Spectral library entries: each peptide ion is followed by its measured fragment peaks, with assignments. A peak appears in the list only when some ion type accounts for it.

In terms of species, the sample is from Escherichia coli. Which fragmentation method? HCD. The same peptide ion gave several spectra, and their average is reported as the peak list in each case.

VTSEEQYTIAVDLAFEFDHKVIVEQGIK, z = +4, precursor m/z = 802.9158
101.071 (30) "immonium Q"
110.072 (14) "immonium H"
120.081 (58) "immonium F"
129.102 (25) "y1-H2O"
130.086 (12) "y1-NH3"
136.076 (51) "immonium Y"
147.113 (24) "y1"
173.129 (66) "a2"
183.113 (17) "b2-H2O"
186.087 (14) "QG internal"
187.144 (14) "TI-CO internal"
201.123 (67) "b2"
215.139 (14) "TI internal"
217.081 (18) "SE internal"
240.098 (13) "EQ-H2O internal"
258.108 (13) "EQ internal"
260.197 (12) "y2"
286.140 (24) "AVD internal"
299.172 (22) "QGI internal"
445.276 (14) "y4"
574.315 (14) "y5"
575.849 (15) "y10++"
673.390 (17) "y6"
674.296 (14) "b6"
706.895 (13) "y12++"
707.388 (12) "y12++ 13C"
771.422 (19) "y13++"
771.914 (19) "y13++ 13C"
786.462 (18) "y7"
844.951 (62) "y14++"
880.472 (82) "y15++"
920.400 (36) "b8-H2O"
937.013 (43) "y16++"
938.400 (18) "b8"
994.529 (92) "y17++"
1044.060 (71) "y18++"
1051.492 (12) "b9"
1079.580 (100) "y19++"
1136.128 (32) "y20++"
1150.687 (15) "y10"
1186.652 (36) "y21++"
1268.172 (19) "y22++"
Match probability: 99%

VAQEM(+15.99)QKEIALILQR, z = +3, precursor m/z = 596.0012
101.071 (30) "immonium Q"
102.055 (21) "immonium E"
143.118 (68) "a2"
171.113 (56) "b2"
175.119 (48) "y1"
303.178 (22) "y2"
416.261 (81) "y3"
480.725 (26) "b8++"
529.345 (86) "y4"
642.430 (80) "y5"
679.888 (16) "y11++"
713.468 (100) "y6"
744.414 (20) "y12++"
799.436 (13) "y13-H2O++"
799.934 (42) "y13-NH3++"
808.445 (30) "y13++"
811.962 (23) "y14-CH4SO++"
812.467 (28) "y14-CH4SO++ 13C"
826.559 (27) "y7"
831.413 (12) "b7"
835.445 (11) "y14-NH3++"
843.962 (55) "y14++"
955.594 (25) "y8"
960.445 (32) "b8"
Match probability: 99%